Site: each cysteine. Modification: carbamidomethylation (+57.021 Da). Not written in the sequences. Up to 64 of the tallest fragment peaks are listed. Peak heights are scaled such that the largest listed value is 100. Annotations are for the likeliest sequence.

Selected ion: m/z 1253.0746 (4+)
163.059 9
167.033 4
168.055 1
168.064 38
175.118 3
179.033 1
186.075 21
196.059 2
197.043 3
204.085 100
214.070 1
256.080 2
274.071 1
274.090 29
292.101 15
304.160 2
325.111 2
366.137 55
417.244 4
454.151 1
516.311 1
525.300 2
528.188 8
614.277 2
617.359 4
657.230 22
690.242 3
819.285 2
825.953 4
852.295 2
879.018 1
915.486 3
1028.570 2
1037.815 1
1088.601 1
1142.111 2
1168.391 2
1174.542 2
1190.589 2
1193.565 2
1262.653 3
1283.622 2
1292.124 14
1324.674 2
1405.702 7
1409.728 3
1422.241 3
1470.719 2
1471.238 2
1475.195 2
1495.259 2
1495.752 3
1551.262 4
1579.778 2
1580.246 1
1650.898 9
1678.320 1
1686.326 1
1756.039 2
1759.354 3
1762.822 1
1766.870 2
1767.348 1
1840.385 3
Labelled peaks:
mz,ion
175.12,y1
417.24,y3
516.31,y4
915.49,y8
1028.57,y9
1650.90,y15
825.95,y15^2
168.06,HexNAc-2H2O
186.08,HexNAc-H2O
204.09,HexNAc
274.09,NeuAc-H2O
292.10,NeuAc
366.14,HexHexNAc
528.19,Hex2HexNAc
657.23,HexHexNAcNeuAc
1422.24,Y1^2
1495.26,Y1+Fuc^2
525.30,int PITNV
1495.75,Y1+Fuc^2 isotope
Top hit: SNYTPITNVPPEVTVLTNSPVELR, glycosylated (about 2368 Da of glycan, composition uncertain), taking the precursor as the M+1 isotope peak
How sure: 90%
Measured neutral mass: 5008.269 Da

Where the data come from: The proteins were cleaved with trypsin. Dissociation method: HCD.